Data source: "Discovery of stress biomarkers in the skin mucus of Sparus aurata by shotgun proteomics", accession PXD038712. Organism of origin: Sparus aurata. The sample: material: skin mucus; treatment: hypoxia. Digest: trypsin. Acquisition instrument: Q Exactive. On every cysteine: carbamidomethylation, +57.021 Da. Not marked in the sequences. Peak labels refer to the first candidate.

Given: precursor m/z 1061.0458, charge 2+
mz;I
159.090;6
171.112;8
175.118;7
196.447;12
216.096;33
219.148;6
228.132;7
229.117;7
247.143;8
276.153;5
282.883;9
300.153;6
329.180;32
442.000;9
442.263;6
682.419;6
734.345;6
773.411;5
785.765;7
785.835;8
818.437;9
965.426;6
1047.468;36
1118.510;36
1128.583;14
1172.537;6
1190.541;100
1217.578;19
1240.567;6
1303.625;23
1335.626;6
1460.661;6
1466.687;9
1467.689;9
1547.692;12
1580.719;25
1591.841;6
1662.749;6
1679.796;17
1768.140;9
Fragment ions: 175.118 y1 | 216.096 b2 | 228.132 internal NL | 329.180 b3 | 442.263 b4 | 818.437 b7 | 965.426 y8 | 1172.537 y10-H2O | 1190.541 y10 | 1303.625 y11 | 1466.687 y12 | 1467.689 y12 M+1 | 1580.719 y13 | 1679.796 y14
Peptide matches:
1. TNLIVNYLPQSMSQDELR - 90%
Explained intensity: 52%
Backbone bonds with an ion: 9 of 17
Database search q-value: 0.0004
Taxon: Sparus aurata
Precursor neutral mass: 2120.077 Da